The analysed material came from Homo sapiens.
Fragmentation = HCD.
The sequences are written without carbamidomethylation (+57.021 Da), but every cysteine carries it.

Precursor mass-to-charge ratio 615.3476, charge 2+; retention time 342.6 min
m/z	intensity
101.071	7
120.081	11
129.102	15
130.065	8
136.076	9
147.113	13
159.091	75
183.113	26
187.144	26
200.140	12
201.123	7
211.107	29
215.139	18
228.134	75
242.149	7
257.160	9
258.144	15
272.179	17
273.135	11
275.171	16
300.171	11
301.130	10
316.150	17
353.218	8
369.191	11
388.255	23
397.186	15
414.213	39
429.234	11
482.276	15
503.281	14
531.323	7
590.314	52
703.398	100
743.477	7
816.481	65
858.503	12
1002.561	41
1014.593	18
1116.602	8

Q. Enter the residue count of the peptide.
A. A total of 10 residues.

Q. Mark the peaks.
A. 147.113 y1 +K, 275.171 y2 +Q, 388.255 y3 +L, 503.281 y4 +D, 590.314 y5 +S, 703.398 y6 +L, 816.481 y7 +L, 1002.561 y8 +W, 1116.602 y9 +N, 228.134 b2 +LN, 414.213 b3 +W, 129.102 y1-H2O, 257.160 y2-H2O, 258.144 y2-NH3, 211.107 b2-NH3, 397.186 b3-NH3, 200.140 a2, 183.113 LS-H2O internal, 201.123 LS internal, 242.149 LQ internal, 273.135 NW-CO internal, 300.171 WL internal, 301.130 NW internal, 316.150 LSD internal, 429.234 LLSD internal, 101.071 immonium Q, 159.091 immonium W

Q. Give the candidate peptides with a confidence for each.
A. LNWLLSDLQK
Est. probability: 0.99

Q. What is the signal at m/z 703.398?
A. The annotation at m/z 703.398 is y6, which stands for the last 6 residues (LSDLQK), charge 1+.

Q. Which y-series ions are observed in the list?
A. y1, y2, y3, y4, y5, y6, y7, y8 and y9.